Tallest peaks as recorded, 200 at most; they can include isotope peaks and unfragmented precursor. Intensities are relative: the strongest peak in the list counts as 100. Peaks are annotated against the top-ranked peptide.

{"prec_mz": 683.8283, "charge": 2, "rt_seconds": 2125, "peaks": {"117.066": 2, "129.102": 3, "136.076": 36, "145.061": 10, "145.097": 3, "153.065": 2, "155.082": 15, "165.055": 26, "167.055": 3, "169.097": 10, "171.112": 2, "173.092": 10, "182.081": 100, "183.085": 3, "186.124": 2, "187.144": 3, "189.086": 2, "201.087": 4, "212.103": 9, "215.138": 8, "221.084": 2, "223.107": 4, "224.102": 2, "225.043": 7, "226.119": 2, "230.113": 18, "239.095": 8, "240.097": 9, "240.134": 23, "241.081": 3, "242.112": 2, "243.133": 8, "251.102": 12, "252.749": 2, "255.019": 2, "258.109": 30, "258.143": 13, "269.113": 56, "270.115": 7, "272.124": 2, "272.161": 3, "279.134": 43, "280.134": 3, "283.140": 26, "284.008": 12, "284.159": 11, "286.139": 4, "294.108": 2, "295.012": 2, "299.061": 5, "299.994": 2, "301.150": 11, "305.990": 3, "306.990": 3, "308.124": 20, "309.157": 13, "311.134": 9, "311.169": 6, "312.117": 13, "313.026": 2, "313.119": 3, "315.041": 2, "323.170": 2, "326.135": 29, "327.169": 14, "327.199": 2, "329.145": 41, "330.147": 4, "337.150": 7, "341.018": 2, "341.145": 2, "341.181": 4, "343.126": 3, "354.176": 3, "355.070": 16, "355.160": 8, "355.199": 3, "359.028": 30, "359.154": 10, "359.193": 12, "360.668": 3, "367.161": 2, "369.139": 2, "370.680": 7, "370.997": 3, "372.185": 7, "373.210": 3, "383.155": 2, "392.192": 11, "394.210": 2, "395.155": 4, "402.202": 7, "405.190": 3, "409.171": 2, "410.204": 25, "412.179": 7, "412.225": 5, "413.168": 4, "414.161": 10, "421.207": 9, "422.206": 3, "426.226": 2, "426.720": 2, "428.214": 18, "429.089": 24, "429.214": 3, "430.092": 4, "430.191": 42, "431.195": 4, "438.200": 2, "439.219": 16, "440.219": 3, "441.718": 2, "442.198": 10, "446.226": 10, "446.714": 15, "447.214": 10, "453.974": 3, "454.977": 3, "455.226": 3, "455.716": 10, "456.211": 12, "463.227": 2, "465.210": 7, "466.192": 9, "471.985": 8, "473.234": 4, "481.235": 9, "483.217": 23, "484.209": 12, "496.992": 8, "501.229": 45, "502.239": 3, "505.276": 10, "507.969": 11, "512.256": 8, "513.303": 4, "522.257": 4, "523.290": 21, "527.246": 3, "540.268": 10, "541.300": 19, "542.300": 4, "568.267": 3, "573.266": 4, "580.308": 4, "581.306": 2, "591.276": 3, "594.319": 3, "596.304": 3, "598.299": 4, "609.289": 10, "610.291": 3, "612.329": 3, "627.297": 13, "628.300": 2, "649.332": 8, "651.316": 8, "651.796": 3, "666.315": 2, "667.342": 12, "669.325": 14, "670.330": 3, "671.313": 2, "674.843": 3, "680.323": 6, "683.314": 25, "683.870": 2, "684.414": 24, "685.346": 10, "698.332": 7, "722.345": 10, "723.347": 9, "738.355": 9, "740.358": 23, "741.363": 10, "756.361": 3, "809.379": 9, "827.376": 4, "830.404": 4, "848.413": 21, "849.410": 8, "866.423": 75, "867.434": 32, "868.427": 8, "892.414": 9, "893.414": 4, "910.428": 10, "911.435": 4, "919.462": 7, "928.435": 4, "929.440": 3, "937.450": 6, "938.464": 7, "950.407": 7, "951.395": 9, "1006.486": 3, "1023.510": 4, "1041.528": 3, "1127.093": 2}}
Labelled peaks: 182.081 -> y1+, 269.113 -> y2+, 326.135 -> y3+, 439.219 -> y4+, 540.268 -> y5+, 627.297 -> y6+, 698.332 -> y7+, 866.423 -> y9+, 937.450 -> y10+, 173.092 -> b2+, 301.150 -> b3+, 430.191 -> b4+, 501.229 -> b5+, 669.325 -> b7+, 740.358 -> b8+, 827.376 -> b9+, 928.435 -> b10+, 1041.528 -> b11+, 251.102 -> y2-H2O+, 308.124 -> y3-H2O+, 421.207 -> y4-H2O+, 522.257 -> y5-H2O+, 609.289 -> y6-H2O+, 680.323 -> y7-H2O+, 848.413 -> y9-H2O+, 919.462 -> y10-H2O+, 155.082 -> b2-H2O+, 283.140 -> b3-H2O+, 412.179 -> b4-H2O+, 413.168 -> b4-NH3+, 483.217 -> b5-H2O+, 484.209 -> b5-NH3+, 651.316 -> b7-H2O+, 722.345 -> b8-H2O+, 809.379 -> b9-H2O+, 910.428 -> b10-H2O+, 1023.510 -> b11-H2O+, 145.097 -> a2+, 473.234 -> a5+, 117.066 -> int GS-CO, 145.061 -> int GS, 169.097 -> int AP, 171.112 -> int LG, 187.144 -> int TL-CO, 189.086 -> int ST, 201.087 -> int EA, 212.103 -> int TQ-H2O, 215.138 -> int TL, 230.113 -> int TQ, 240.097 -> int QE-H2O, 240.134 -> int APA, 258.109 -> int QE, 258.143 -> int LGS, 272.161 -> int TLG, 311.134 -> int QEA-H2O, 311.169 -> int APAA, 329.145 -> int QEA, 341.145 -> int TQE-H2O, 359.154 -> int TQE, 359.193 -> int STLG, 373.210 -> int ASTL, 428.214 -> int PAAST, 541.300 -> int PAASTL, 136.076 -> Y immonium, 183.085 -> y1+ 13C, 270.115 -> y2+ 13C, 330.147 -> int QEA 13C, 429.214 -> int PAAST 13C, 431.195 -> b4+ 13C, 440.219 -> y4+ 13C, 542.300 -> int PAASTL 13C, 610.291 -> y6-H2O+ 13C, 628.300 -> y6+ 13C, 670.330 -> b7+ 13C, 723.347 -> b8-H2O+ 13C, 741.363 -> b8+ 13C, 849.410 -> y9-H2O+ 13C, 911.435 -> b10-H2O+ 13C, 929.440 -> b10+ 13C
First choice: ATQEAPAASTLGSY (prob. 99%)
Calculated mass: 1365.6412 Da | Mass error: +0.6 ppm | Source protein: Zinc finger protein 35 (ZNF35, P13682) | Protein's organism: Homo sapiens | Precursor neutral mass: 1365.642 Da | Order taken from the database: A1-T2, P6-A7

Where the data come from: organism=Homo sapiens. These are HCD spectra.